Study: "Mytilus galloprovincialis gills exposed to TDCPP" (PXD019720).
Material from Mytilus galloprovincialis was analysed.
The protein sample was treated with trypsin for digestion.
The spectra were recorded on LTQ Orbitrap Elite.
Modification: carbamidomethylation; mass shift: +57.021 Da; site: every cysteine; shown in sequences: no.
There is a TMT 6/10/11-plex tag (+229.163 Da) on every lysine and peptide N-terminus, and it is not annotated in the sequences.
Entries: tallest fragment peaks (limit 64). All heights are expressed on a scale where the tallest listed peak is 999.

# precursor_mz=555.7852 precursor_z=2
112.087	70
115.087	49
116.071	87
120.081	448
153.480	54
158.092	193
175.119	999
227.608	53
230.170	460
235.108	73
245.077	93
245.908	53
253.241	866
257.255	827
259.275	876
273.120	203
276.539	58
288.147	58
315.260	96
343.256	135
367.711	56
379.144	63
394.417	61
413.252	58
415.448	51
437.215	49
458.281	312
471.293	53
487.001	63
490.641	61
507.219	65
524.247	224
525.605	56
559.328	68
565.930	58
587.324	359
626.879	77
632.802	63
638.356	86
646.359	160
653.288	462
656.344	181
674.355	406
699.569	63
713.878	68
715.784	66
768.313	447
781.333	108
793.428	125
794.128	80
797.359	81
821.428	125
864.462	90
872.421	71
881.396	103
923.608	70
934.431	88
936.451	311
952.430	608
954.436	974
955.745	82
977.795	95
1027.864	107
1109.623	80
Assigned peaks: [(175.119, "y1"), (437.215, "y3"), (524.247, "y4"), (653.288, "y5"), (768.313, "y6"), (343.256, "b1"), (458.281, "b2"), (587.324, "b3"), (674.355, "b4"), (821.428, "b5"), (936.451, "b6"), (158.092, "y1-17"), (273.120, "y2-17"), (507.219, "y4-17"), (656.344, "b4-18"), (315.260, "a1"), (559.328, "a3"), (646.359, "a4"), (793.428, "a5"), (235.108, "int SF"), (245.077, "int DE"), (112.087, "R-17 immonium"), (120.081, "F immonium"), (230.170, "tag ion")]
Likeliest peptide: IDESFDR (0.98)
Modifications: only the fixed ones | Calculated monoisotopic mass: 1109.5556 Da | Precursor mass error: +0.2 ppm | Share of listed intensity explained: 48% | Bonds covered: 6 of 6 | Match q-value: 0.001 | Neutral mass: 1109.556 Da